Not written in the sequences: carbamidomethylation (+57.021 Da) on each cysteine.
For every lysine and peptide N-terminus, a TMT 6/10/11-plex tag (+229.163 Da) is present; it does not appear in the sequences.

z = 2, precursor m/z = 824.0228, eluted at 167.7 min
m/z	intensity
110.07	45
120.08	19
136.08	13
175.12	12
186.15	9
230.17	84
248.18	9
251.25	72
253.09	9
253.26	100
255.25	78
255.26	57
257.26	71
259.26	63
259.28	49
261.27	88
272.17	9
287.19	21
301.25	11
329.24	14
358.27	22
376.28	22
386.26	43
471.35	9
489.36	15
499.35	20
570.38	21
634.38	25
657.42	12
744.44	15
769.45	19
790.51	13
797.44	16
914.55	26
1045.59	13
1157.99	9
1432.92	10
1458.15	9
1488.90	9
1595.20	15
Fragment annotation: whole tag (230.17), b1 (287.19), a2 (358.27), y1 (376.28), b2 (386.26), a3 (471.35), y2 (489.36), b3 (499.35), b4 (570.38), b5 (657.42), b6 (744.44), y5 (790.51), b8 (914.55), b9 (1045.59)
Plausible peptides:
1) GVIASSLGMILK (confidence 99%)
Modifications: only the fixed ones
Formula: C69[13C]8H137N15[15N]2O19S
Monoisotopic mass: 1646.0206 Da
Precursor error: +6.3 ppm
Bonds covered: 11 of 11
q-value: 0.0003
Protein match: CTP synthase (MGAL_10B083996, A0A8B6CP36)
Position in protein: 252-263
Protein's organism: Mytilus galloprovincialis
Neutral mass: 1646.031 Da
Order not fixed by the main ion series: none

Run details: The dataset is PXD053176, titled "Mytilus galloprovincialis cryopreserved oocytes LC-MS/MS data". Sampled organism(s): Mytilus galloprovincialis. Recorded for this sample: material: oocytes; multiplexed conditions: seawater control, DMSO 1.5 M, ethylene glycol 1.5 M, each cryoprotectant with flash freezing or monitored slow freezing; fraction: 8. Digestion protease: trypsin. The instrument in this experiment was LTQ Orbitrap Elite.